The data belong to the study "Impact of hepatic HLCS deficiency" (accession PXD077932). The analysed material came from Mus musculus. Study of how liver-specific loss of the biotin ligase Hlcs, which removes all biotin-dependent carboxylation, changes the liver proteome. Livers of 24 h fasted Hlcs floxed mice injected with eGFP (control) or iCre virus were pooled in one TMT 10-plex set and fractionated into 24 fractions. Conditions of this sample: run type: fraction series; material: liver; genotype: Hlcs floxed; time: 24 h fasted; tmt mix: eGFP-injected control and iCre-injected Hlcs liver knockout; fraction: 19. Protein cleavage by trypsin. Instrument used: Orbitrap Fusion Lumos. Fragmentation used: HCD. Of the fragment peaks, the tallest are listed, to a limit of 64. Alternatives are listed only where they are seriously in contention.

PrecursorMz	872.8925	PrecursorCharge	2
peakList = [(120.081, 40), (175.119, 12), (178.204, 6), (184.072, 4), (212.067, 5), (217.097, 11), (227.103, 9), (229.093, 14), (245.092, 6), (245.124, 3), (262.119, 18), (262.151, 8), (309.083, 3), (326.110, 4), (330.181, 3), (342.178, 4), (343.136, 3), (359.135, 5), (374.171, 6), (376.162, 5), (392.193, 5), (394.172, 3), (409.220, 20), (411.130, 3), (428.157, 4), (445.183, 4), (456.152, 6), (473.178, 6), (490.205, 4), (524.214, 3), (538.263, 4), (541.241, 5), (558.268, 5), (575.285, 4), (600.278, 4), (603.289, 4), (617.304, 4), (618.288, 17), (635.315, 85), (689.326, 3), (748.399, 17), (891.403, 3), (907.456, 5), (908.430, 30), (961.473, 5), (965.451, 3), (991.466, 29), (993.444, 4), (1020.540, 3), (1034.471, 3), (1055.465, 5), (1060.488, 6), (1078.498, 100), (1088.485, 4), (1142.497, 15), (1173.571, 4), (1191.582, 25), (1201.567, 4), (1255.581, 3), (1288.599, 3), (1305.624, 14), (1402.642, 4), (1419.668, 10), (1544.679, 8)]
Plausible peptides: {"FNNNLSM[Oxidation]C[Carbamidomethyl]LPEFSR": "99%"}
Formula: C74H113N21O24S2
Monoisotopic mass: 1743.7709 Da
Matched intensity: 80%
Backbone bonds with an ion: 12 of 13
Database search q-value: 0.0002
Order not shown by the fragments: F1-N2
Ions assigned: 120.081 immonium F, 175.119 y1, 227.103 int PE, 229.093 int NN, 245.092 b2-NH3, 245.124 y2-NH3, 262.119 b2, 262.151 y2, 342.178 int NNL, 343.136 int NNN, 359.135 b3-NH3, 374.171 int PEF, 376.162 b3, 392.193 y3-NH3, 409.220 y3, 473.178 b4-NH3, 490.205 b4, 538.263 y4, 603.289 b5, 617.304 y5-H2O, 618.288 y5-NH3, 635.315 y5, 748.399 y6, 891.403 y7-NH3, 908.430 y7, 991.466 y8-CH4SO, 1055.465 y8, 1078.498 y9-CH4SO, 1142.497 y9, 1191.582 y10-CH4SO, 1255.581 y10, 1305.624 y11-CH4SO, 1419.668 y12-CH4SO